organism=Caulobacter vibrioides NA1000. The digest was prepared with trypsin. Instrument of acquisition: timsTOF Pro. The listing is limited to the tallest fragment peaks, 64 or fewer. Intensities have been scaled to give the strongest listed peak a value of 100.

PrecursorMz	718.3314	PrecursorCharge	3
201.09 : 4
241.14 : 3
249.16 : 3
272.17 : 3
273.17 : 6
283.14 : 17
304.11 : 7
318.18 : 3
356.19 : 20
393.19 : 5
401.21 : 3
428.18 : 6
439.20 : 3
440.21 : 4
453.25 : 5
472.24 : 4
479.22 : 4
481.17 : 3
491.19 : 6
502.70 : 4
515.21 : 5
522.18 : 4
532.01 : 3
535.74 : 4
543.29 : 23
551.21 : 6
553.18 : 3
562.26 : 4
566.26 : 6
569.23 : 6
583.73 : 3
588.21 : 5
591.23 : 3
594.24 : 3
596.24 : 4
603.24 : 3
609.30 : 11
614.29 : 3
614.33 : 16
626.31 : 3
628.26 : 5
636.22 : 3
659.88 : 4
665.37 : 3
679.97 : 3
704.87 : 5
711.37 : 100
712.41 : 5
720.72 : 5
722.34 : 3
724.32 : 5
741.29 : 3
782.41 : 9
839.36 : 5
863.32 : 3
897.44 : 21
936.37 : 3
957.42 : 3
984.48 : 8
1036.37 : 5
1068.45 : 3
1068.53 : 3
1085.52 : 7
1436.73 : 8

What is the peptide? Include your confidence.
AVFYQDDTQTSDAPAAAEPR
Certainty: 99%
Could also be: none found

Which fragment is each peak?
  711.37 y7
  543.29 y5
  897.44 y9
  356.19 y7(2+)
  614.33 y6
  609.30 b5
  782.41 y8
  984.48 y10
  304.11 int TSD
  1085.52 y11
  724.32 b6
  839.36 b7
  472.24 y4
  201.09 int AE
  272.17 y2
  1068.45 b9
  401.21 y3
  318.18 b3

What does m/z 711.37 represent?
At m/z 711.37: y7, corresponding to the last 7 residues (PAAAEPR), charge 1+.